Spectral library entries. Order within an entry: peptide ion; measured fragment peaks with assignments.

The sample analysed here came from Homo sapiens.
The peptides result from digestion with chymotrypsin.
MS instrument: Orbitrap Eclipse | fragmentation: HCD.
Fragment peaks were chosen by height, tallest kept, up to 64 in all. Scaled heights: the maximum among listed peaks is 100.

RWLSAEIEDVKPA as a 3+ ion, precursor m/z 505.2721
120.0805(13);
129.1019(50);
166.0860(18);
181.5678(11);
185.1651(7);
187.0715(7);
187.1075(23) (y2+);
197.1283(7);
215.1389(26);
223.1072(6);
228.1708(7);
229.1546(28);
243.1340(23);
245.0768(11);
315.2032(15) (y3+);
321.2266(8);
343.1622(12);
357.1784(7);
358.1614(6) (internal IED);
362.7455(7);
420.7335(7);
428.2629(6);
442.2525(8);
456.2598(13);
473.7224(12);
525.2966(12) (b4-H2O+);
527.3304(7);
529.2989(9) (y5+);
543.3046(12) (b4+);
555.3262(14);
584.3217(6);
586.3461(14) (a5+);
598.3336(16);
612.3481(8);
614.3426(31) (b5+);
641.3707(11);
654.3947(8);
658.3416(15) (y6+);
669.3712(24);
697.4146(9);
701.3439(8);
703.3553(8);
715.3905(28) (a6+);
725.4311(10);
727.3761(11);
740.4431(22);
743.3849(100) (b6+);
768.4395(32);
770.4154(11);
781.3807(7);
797.4508(11);
798.4117(34);
800.4822(11);
809.3801(21);
840.4587(33);
856.4679(9) (b7+);
869.4847(24);
881.5179(7);
883.5009(32);
897.4795(26);
911.4962(59);
946.4393(23);
1059.5260(7);
1100.5378(7) (b9+)
P(correct): 0.99

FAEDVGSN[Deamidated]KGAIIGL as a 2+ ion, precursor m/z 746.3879
120.0806(97) (F immonium);
129.1020(45);
132.1017(24) (y1+);
136.0758(22);
143.1176(31);
159.0915(20);
171.1124(31) (y2-H2O+);
181.5610(47);
185.1286(19);
189.1230(61) (y2+);
191.1176(84) (a2+);
201.0869(22);
217.0802(21);
219.1126(100) (b2+);
242.1495(18) (internal GAI);
245.0763(17);
246.1278(20);
267.1518(16);
274.1225(30);
279.1342(27);
288.1190(23);
295.1433(27);
298.1409(19);
299.1728(17);
302.2063(23) (y3+);
316.1141(37) (internal AED);
325.1867(20);
331.1437(71);
348.1556(27) (b3+);
386.1856(19);
415.1864(17);
416.2334(26);
463.1830(76) (b4+);
485.2129(18);
516.2457(39);
517.2398(16);
530.3426(22);
534.2576(46);
629.3300(68);
727.3790(21);
728.3902(23);
742.4139(43);
774.4067(29);
786.4680(19) (y8+);
826.4415(20);
859.4238(21);
873.4774(66);
930.5253(95) (y10+);
975.4545(21);
986.5625(23);
1005.4949(17);
1006.4827(46);
1029.5969(17) (y11+);
1030.5986(22) (y11+ iso1);
1039.4458(23);
1077.4989(50) (b11+);
1078.4865(22);
1087.6130(43);
1111.5538(19);
1144.6147(30) (y12+);
1190.5729(53) (b12+);
1199.6365(25);
1227.6427(25);
1303.6216(21)
P(correct): 0.95

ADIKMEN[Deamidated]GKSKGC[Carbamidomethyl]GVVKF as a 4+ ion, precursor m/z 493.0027
120.0802(31) (F immonium);
129.1017(100);
132.1014(14);
136.0751(4);
141.0653(9);
159.0759(7) (a2+);
166.0857(25) (y1+);
186.1233(5);
187.0707(8) (b2+);
189.0865(10);
197.1281(8) (y3++);
199.0708(5);
201.1226(11);
215.1386(5);
217.0813(23);
228.1702(7);
242.1859(5);
243.1337(20);
269.6528(11);
294.1813(17) (y2+);
330.1662(5) (b9+++);
344.1940(4);
389.5500(9) (y11+++);
438.2353(5);
441.2458(12);
491.2631(9) (y9++);
496.2446(4);
516.9224(5);
526.2480(8) (b15+++);
551.6110(4);
557.2847(6) (y15+++);
557.6191(7) (y15+++ iso1);
561.2641(5);
561.7642(20);
595.3090(5);
609.3722(7);
617.2987(5);
618.3066(14);
619.3461(5);
637.3672(31);
639.3060(6);
641.3405(5) (y12++);
688.3456(7) (b6+);
688.8401(10);
689.3411(14);
697.8441(4);
698.3514(4);
705.8566(5) (y13++);
706.3849(15);
724.4001(17);
753.3718(4);
753.8746(4);
757.3979(6);
766.3934(7) (y7+);
771.3773(8) (y14++);
774.3945(6);
803.3724(6) (b7+);
835.4298(9) (y15++);
853.4422(26);
873.4584(6);
889.4158(4);
1117.5337(4);
1149.5018(5);
1248.5734(6)
P(correct): 0.98